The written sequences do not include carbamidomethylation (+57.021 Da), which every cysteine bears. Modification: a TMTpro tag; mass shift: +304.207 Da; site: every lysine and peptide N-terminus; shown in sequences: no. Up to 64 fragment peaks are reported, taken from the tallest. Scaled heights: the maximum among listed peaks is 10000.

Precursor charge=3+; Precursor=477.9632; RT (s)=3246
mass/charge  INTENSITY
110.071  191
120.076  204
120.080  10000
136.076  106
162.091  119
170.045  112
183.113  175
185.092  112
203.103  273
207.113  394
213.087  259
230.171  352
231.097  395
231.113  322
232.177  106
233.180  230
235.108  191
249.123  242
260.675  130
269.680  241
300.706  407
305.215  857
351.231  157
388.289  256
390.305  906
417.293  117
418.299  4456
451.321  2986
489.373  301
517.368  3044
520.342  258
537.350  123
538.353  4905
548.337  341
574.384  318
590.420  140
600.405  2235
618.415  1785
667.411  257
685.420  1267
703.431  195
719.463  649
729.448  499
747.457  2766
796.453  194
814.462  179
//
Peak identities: 451.321 [y1 +K] | 538.353 [y2 +S] | 269.680 [y2++] | 685.420 [y3 +F] | 814.462 [y4 +E] | 418.299 [b1 +L] | 517.368 [b2 +V] | 618.415 [b3 +T] | 747.457 [b4 +E] | 520.342 [y2-H2O] | 260.675 [y2-H2O++] | 667.411 [y3-H2O] | 796.453 [y4-H2O] | 600.405 [b3-H2O] | 729.448 [b4-H2O] | 390.305 [a1] | 489.373 [a2] | 590.420 [a3] | 719.463 [a4] | 203.103 [TE-CO internal] | 207.113 [FS-CO internal] | 213.087 [TE-H2O internal] | 231.097 [TE internal] | 235.108 [FS internal] | 120.080 [imm. F] | 305.215 [cleaved tag]
Match: LVTEFSK (prob. 99%)
Modified residues: only the fixed ones
Intensity explained: 90%
Cleavages seen: 6 of 6
Protein: RNA-binding protein NOB1 (NOB1, Q9ULX3)
Protein positions: 65-71

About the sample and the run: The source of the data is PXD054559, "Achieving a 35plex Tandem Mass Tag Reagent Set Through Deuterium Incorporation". Species: Homo sapiens. Sample details: material: cells. Proteolysis was carried out with trypsin. Fragmented using HCD.